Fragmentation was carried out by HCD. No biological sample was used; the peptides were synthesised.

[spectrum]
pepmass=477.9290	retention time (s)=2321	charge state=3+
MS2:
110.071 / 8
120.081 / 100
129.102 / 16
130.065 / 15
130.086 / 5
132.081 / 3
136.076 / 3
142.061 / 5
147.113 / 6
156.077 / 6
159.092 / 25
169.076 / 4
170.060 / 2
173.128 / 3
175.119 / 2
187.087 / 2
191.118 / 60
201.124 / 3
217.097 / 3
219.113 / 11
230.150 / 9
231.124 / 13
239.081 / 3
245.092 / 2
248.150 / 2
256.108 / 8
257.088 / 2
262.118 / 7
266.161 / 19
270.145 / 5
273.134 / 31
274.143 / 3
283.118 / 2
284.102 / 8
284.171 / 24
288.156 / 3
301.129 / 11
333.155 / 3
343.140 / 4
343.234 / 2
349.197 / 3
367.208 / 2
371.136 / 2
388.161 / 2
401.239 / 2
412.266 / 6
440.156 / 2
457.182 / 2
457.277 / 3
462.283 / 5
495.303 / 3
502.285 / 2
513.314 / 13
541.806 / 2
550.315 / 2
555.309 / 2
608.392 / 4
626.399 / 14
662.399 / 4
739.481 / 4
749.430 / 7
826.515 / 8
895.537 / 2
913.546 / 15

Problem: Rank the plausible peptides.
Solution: {"AFNWSSILTKHK": "99%"}

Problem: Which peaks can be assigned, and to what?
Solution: y1 at 147.113 | y2 at 284.171 | y3 at 412.266 | y4 at 513.314 | y5 at 626.399 | y6 at 739.481 | y7 at 826.515 | y8 at 913.546 | y8++ at 457.277 | y9++ at 550.315 | b2 at 219.113 | b3 at 333.155 | y1-H2O at 129.102 | y1-NH3 at 130.086 | y2-H2O at 266.161 | y4-H2O at 495.303 | y5-H2O at 608.392 | y8-H2O at 895.537 | y9-NH3++ at 541.806 | a2 at 191.118 | int SI-CO at 173.128 | int SI at 201.124 | int TK at 230.150 | int FN at 262.118 | int SSI-H2O at 270.145 | int NW-CO at 273.134 | int SSI at 288.156 | int NW at 301.129 | int LTK at 343.234 | int TKH-H2O at 349.197 | int TKH at 367.208 | int NWS at 388.161 | int SSIL at 401.239 | immonium H at 110.071 | immonium F at 120.081 | immonium W at 159.092

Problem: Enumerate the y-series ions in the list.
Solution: y1, y2, y3, y4, y5, y6, y7, y8 and y9.